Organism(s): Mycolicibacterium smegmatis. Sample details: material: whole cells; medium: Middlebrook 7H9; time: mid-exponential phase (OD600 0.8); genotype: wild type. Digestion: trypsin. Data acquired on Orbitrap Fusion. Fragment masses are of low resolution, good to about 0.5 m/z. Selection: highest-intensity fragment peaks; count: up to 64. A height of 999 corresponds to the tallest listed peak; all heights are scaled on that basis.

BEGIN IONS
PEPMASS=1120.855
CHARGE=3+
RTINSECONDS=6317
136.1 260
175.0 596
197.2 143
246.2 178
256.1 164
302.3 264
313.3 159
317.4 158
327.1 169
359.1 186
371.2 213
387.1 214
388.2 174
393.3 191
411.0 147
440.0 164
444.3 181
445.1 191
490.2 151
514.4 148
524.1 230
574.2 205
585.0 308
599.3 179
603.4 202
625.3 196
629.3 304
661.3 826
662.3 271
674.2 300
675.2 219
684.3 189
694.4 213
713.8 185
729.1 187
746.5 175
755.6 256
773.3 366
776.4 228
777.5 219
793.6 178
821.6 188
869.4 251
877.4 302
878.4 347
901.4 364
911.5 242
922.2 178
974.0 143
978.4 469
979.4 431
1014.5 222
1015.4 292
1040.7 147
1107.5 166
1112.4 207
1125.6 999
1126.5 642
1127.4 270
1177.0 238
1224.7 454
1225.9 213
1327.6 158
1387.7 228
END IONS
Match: AGSEEEAVQIANDTPFGLGSYVFTTDSEQAAR
Confidence: 0.99
Mods: none; Chemical formula: C144H218N38O55; Theoretical neutral mass: 3359.5430 Da; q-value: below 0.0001; Neutral mass: 3359.543 Da
Fragment ions: 1125.6: y10 | 661.3: y6 | 1126.5: y10 isotope | 175.0: y1 | 978.4: y9 | 1224.7: y11 | 773.3: b8 | 901.4: b9 | 877.4: y8 | 674.2: b7 | 662.3: y6 isotope | 302.3: b6 2+ | 136.1: Y immonium | 1387.7: y12 | 776.4: y7 | 1014.5: b10 | 694.4: y12 2+ | 574.2: y5 | 603.4: b6 | 445.1: y4 | 821.6: b16-H2O 2+ | 246.2: y2 | 327.1: b4-H2O | 1107.5: y10-H2O | 974.0: y18 2+